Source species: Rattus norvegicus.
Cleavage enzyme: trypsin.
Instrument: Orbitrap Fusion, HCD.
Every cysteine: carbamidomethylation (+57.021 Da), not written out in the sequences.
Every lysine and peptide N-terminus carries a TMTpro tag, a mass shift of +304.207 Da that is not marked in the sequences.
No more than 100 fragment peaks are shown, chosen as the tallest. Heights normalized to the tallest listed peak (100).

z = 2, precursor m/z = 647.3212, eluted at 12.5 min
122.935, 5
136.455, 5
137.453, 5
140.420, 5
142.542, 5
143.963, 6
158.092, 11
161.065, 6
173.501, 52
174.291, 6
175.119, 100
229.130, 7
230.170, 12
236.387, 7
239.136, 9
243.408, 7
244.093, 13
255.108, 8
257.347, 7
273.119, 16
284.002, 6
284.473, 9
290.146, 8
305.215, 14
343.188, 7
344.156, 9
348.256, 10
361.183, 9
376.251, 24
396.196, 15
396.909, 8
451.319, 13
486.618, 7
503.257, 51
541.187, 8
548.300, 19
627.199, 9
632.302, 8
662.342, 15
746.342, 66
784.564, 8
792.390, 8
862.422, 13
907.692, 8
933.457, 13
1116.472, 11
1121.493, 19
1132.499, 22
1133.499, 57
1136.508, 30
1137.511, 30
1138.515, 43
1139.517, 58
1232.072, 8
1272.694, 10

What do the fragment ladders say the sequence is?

The 2+ precursor ion, m/z 647.3212, has neutral mass 1292.628 Da.

y fragments, read from the C-terminus, starting with one water and one proton (19.018):
y1 175.119: +156.101 = R
y2 290.146: +115.027 = D
y3 361.183: +71.037 = A
y5 503.257: +142.074 = a mass that would fit A + A
y6 632.302: +129.045 = E
y7 746.342: +114.040 = N
Last y ion to whole peptide (MH+): 547.29 = a gap, perhaps D + Q, or E + N, or G + W, after taking off the terminal +304.21

b series (read from the N-terminus; start 1.007, a proton):
b1 376.251: +375.244 = A with the terminal +304.21
b3 548.300: +172.049 = a gap, perhaps D + G
b4 662.342: +114.042 = N
b6 862.422: +200.080 = a gap, perhaps A + E
b7 933.457: +71.035 = A
Between the last b ion and the whole peptide (MH+ - H2O): 342.17 = a gap, perhaps R + W

Given the precursor mass, the b ion at 862.422 and the y ion at 503.257 break bonds that are 71.04 apart: A

Combined: A<172.049>NEAAADR. These steps give only the mass of each gap.

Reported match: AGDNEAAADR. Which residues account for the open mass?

172.049 Da is GD, whose residues add up to 172.048.
The peptide's calculated mass is 1292.628 Da.

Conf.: 99%
Annotated peaks:
m/z 158.092: y1-NH3
m/z 175.119: y1
m/z 273.119: y2-NH3
m/z 290.146: y2
m/z 305.215: cleaved tag
m/z 344.156: y3-NH3
m/z 348.256: a1
m/z 361.183: y3
m/z 376.251: b1
m/z 503.257: y5
m/z 548.300: b3
m/z 632.302: y6
m/z 662.342: b4
m/z 746.342: y7
m/z 862.422: b6
m/z 933.457: b7